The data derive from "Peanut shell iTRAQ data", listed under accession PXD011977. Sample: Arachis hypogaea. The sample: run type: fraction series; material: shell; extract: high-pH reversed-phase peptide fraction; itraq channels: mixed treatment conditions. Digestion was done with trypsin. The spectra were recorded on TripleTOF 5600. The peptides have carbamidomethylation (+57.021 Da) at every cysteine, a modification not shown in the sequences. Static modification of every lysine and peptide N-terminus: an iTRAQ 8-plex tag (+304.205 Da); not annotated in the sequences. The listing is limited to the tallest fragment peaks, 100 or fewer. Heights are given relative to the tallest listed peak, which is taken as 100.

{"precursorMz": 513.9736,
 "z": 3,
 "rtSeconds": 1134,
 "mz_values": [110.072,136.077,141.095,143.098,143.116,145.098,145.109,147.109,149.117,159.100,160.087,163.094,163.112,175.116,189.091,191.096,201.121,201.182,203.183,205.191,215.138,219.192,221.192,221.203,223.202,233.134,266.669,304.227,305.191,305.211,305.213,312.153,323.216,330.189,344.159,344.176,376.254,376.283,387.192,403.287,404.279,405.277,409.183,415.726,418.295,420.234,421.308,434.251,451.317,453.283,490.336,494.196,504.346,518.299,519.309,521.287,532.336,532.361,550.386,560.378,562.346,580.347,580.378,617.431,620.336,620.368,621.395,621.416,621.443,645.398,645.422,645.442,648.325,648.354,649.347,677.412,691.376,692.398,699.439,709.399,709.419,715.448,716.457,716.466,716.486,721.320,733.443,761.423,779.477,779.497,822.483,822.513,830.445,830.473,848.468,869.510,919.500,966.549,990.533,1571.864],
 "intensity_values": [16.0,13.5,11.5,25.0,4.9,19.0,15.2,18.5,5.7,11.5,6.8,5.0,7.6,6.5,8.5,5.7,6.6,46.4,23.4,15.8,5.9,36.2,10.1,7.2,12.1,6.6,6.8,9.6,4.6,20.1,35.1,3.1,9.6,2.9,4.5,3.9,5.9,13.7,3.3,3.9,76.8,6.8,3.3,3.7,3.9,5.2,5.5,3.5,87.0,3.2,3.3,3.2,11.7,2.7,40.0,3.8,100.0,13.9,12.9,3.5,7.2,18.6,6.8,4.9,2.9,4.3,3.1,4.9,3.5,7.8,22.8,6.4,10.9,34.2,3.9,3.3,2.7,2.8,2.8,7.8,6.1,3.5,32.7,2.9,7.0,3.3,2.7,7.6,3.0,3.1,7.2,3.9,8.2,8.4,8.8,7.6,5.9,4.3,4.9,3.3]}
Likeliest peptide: VDEISAAVK (0.99)
PTMs: only the fixed ones
Calculated monoisotopic mass: 1538.9129 Da
Mass error: -9.1 ppm
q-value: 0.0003
Neutral mass: 1538.899 Da
Residues the ladder does not order: none
Matched peaks: {"whole tag": 305.213, "a1+": 376.283, "b1+": 404.279, "y1+": 451.317, "b2+": 519.309, "y2+": 550.386, "a3+": 620.368, "y3+": 621.416, "b3+": 648.354, "a4+": 733.443, "b4+": 761.423, "y5+": 779.497, "b5-H2O+": 830.445, "b5+": 848.468, "b6+": 919.500, "b7+": 990.533}